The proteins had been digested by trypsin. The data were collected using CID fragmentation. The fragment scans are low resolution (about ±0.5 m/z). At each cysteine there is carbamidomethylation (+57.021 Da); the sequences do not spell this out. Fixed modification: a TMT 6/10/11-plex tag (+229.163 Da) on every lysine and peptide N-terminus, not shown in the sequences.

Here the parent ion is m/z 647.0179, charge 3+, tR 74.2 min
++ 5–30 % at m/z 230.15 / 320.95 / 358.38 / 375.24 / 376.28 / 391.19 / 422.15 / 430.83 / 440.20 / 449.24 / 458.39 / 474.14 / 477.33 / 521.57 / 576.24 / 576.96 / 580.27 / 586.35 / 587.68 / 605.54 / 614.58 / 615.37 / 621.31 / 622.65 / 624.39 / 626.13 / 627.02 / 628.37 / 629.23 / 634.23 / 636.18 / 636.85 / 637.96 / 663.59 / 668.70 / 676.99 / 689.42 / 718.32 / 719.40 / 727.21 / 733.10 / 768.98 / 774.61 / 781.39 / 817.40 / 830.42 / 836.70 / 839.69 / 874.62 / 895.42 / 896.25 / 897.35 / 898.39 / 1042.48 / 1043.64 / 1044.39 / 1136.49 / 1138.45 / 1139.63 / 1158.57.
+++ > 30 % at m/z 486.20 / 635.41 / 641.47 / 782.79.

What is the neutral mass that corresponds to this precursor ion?
1938.032 Da, from (m/z − 1.00728) × 3.

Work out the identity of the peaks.
375.24 [y3]; 391.19 [y7^2+ or y10^3+]; 474.14 [y4]; 486.20 [b2]; 521.57 [y9^2+]; 580.27 [b8^2+]; 586.35 [y10^2+]; 676.99 [b10^2+]; 718.32 [y13-18^2+]; 727.21 [y13^2+]; 781.39 [y7]; 782.79 [b12^2+]; 830.42 [b13-18^2+]; 839.69 [b13^2+]; 895.42 [y8]; 896.25 [y8 iso1]; 897.35 [b6]; 898.39 [b6 iso1]; 1042.48 [y9]; 1043.64 [y9 iso1]; 1044.39 [b7]; 1158.57 [b8]

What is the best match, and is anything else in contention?
QQPGQEFNHGLVLSR
Confidence: 0.99

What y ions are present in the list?
y3, y4, y7, y8, y9, y10 and y13.

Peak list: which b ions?
b2, b6, b7, b8, b10, b12 and b13.